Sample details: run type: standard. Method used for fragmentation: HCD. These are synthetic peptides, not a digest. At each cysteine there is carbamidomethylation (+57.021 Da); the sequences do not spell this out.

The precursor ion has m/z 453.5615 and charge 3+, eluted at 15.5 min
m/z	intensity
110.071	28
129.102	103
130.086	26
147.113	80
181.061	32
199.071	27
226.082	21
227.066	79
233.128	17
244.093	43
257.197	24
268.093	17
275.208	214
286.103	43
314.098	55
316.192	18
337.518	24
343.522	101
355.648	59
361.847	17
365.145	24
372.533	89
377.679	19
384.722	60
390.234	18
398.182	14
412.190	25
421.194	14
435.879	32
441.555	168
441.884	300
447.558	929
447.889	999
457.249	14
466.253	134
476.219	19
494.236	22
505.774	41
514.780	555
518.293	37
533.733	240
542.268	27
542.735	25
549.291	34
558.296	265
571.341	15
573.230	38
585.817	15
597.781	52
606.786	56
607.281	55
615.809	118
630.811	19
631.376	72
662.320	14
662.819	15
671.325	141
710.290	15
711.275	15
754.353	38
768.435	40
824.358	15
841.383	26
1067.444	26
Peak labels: immonium H 110.071, y1-18 129.102, y1-17 130.086, y1 147.113, b2-18 226.082, b2-17 227.066, b2 244.093, y2-18 257.197, y2 275.208, b3-17 314.098, y5(2+) 316.192, y8(3+) 343.522, b6-18(2+) 355.648, y9(3+) 372.533, y6(2+) 384.722, y3 390.234, internal PYH 398.182, b7-18(2+) 412.190, b7(2+) 421.194, parent-18(3+) 447.558, parent-17(3+) 447.889, y7-18(2+) 457.249, y7(2+) 466.253, b8-18(2+) 476.219, internal HLQD 494.236, y8-18(2+) 505.774, y8(2+) 514.780, y4 518.293, b9-18(2+) 533.733, internal YHLQ 542.268, b9(2+) 542.735, y9-18(2+) 549.291, y9(2+) 558.296, b5-18 573.230, b10-18(2+) 597.781, b10(2+) 606.786, y10(2+) 615.809, y5 631.376, b6-18 710.290, b6-17 711.275, internal PYHLQD 754.353, y6 768.435, b7-17 824.358, b7 841.383, b9-17 1067.444
Best match: QDSPYHLQDKK (99%)
PTMs: none
Precursor error: +0.0 ppm
Intensity explained: 83%
Bonds covered: 10 of 10
Neutral mass: 1357.663 Da